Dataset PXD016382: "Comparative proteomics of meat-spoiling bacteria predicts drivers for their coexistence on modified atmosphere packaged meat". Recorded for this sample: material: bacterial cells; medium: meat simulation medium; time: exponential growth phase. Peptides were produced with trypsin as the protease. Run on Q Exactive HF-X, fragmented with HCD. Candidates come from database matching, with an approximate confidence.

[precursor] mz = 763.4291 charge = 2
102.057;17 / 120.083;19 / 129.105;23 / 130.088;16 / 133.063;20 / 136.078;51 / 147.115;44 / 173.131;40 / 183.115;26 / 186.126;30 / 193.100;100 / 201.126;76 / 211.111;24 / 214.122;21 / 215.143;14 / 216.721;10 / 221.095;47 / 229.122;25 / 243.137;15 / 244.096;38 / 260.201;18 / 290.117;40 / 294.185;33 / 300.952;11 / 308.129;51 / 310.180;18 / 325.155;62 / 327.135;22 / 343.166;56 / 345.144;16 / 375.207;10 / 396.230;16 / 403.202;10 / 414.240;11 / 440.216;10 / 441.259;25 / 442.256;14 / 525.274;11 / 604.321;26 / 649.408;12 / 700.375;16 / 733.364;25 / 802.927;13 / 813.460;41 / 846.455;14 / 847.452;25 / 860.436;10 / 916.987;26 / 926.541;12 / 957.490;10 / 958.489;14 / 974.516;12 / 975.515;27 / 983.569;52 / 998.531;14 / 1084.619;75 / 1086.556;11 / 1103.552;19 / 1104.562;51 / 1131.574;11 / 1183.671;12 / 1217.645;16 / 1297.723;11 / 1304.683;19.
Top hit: EVNVTGILNYLYK (0.99)
Precursor mass error: +16.3 ppm; Intensity explained: 40%; Cleavages seen: 9 of 12; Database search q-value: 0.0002; Protein: DNA topoisomerase 4 subunit A (parC, A0A1D2L5Y2); Location: 308-320; Precursor neutral mass: 1524.844 Da; Order not shown by the fragments: E1-V2, N9-L11
Ion assignments:
102.057;17 = a1 / 120.083;19 = n/a / 129.105;23 = y1-H2O / 130.088;16 = y1-NH3 / 133.063;20 = n/a / 136.078;51 = imm Y / 147.115;44 = y1 / 173.131;40 = n/a / 183.115;26 = n/a / 186.126;30 = n/a / 193.100;100 = n/a / 201.126;76 = a2 / 211.111;24 = b2-H2O / 214.122;21 = n/a / 215.143;14 = n/a / 216.721;10 = n/a / 221.095;47 = n/a / 229.122;25 = b2 / 243.137;15 = n/a / 244.096;38 = n/a / 260.201;18 = n/a / 290.117;40 = n/a / 294.185;33 = n/a / 300.952;11 = n/a / 308.129;51 = n/a / 310.180;18 = y2 / 325.155;62 = b3-H2O / 327.135;22 = n/a / 343.166;56 = b3 / 345.144;16 = n/a / 375.207;10 = n/a / 396.230;16 = n/a / 403.202;10 = n/a / 414.240;11 = internal-VNVT / 440.216;10 = n/a / 441.259;25 = n/a / 442.256;14 = n/a / 525.274;11 = b5-H2O / 604.321;26 = n/a / 649.408;12 = n/a / 700.375;16 = y5 / 733.364;25 = n/a / 802.927;13 = n/a / 813.460;41 = y6 / 846.455;14 = n/a / 847.452;25 = n/a / 860.436;10 = n/a / 916.987;26 = n/a / 926.541;12 = y7 / 957.490;10 = n/a / 958.489;14 = n/a / 974.516;12 = n/a / 975.515;27 = n/a / 983.569;52 = y8 / 998.531;14 = n/a / 1084.619;75 = y9 / 1086.556;11 = b10-NH3 / 1103.552;19 = n/a / 1104.562;51 = n/a / 1131.574;11 = n/a / 1183.671;12 = y10 / 1217.645;16 = n/a / 1297.723;11 = y11 / 1304.683;19 = n/a.
Further peaks fit a co-eluting peptide: GYSLEQLEYFFK (2+, m/z 762.38): b2 221.095; y2 294.185; b3 308.129; y4 604.321; y5 733.364; y6 846.455; y7 974.516; y8 1103.552